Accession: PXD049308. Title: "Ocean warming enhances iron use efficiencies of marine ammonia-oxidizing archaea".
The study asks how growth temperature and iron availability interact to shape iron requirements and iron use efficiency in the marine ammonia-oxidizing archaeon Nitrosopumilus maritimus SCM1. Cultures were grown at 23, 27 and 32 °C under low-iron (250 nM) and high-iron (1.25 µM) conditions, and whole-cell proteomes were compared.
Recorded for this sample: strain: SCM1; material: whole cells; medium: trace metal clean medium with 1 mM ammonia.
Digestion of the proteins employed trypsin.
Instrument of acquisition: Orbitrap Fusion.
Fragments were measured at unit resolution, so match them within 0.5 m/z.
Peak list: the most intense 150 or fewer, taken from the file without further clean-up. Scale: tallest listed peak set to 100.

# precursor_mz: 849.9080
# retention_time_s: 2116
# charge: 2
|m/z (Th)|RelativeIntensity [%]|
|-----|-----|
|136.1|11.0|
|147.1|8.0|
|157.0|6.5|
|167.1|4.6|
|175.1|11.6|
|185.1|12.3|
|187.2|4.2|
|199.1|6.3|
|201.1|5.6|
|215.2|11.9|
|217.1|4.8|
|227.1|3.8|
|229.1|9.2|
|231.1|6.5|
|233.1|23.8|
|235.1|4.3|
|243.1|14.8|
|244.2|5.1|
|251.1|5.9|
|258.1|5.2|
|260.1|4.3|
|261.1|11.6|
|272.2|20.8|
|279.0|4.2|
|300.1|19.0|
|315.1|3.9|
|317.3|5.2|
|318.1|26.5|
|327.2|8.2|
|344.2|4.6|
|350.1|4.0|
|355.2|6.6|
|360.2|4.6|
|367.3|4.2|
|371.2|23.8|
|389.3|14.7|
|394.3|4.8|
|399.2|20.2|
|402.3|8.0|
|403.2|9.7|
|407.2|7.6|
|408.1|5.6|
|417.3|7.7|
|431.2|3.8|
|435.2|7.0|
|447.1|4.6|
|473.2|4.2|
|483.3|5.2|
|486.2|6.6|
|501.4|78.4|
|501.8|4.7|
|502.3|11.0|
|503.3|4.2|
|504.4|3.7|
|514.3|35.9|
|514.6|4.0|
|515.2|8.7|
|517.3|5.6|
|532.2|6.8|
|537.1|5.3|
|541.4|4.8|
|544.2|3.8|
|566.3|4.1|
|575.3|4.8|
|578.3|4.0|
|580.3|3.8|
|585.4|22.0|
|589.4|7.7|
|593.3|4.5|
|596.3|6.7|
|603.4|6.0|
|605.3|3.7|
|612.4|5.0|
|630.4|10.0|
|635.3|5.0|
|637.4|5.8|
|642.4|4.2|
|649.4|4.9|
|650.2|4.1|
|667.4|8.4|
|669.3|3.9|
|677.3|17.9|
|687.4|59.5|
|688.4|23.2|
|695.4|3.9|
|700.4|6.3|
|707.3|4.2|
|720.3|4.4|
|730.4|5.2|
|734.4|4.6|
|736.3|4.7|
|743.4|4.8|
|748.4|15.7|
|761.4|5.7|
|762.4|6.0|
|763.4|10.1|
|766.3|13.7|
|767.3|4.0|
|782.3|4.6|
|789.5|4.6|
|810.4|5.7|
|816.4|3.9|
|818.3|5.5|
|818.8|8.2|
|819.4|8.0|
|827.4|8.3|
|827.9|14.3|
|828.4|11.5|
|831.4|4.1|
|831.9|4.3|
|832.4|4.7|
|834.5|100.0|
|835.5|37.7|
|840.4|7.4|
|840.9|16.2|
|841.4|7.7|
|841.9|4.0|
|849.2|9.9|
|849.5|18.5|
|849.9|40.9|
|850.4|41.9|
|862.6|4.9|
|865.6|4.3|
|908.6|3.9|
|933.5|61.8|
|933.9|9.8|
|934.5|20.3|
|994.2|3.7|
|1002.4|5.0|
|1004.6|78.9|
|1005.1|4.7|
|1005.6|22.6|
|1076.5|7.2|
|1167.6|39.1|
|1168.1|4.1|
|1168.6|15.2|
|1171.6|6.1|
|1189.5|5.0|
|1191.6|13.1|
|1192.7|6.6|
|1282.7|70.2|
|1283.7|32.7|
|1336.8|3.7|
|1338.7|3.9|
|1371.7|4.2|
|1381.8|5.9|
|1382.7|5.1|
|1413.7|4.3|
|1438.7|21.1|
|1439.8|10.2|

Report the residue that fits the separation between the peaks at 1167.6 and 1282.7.
A residue mass of 115.0, that of aspartate (D), matches the observed gap of 115.1.

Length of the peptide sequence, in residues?
It has 16 residues.

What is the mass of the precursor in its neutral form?
M = (m/z − 1.00728) × 2 = 1697.801 Da.

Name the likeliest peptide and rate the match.
1. EMGVDYAVFGEPSGIK	secure

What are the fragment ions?
ion	m/z
imm. Y	136.1
y1	147.1
a2	233.1
b2-18	243.1
y2	260.1
b2	261.1
b3-18	300.1
y3	317.3
b3	318.1
a4	389.3
b4-18	399.2
b4	417.3
y5-18	483.3
y5	501.4
b5-18	514.3
b5	532.2
y6-18	612.4
y6	630.4
a6	667.4
b6-18	677.3
y7	687.4
y7 13C	688.4
b6	695.4
b7-18	748.4
b7	766.3
b7 13C	767.3
y8	834.5
y8 13C	835.5
precursor-18(2+)	840.9
y9	933.5
y10	1004.6
y11	1167.6
y12	1282.7
y12 13C	1283.7
y13	1381.8
y14	1438.7
y14 13C	1439.8

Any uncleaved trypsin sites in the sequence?
Missed sites: 0.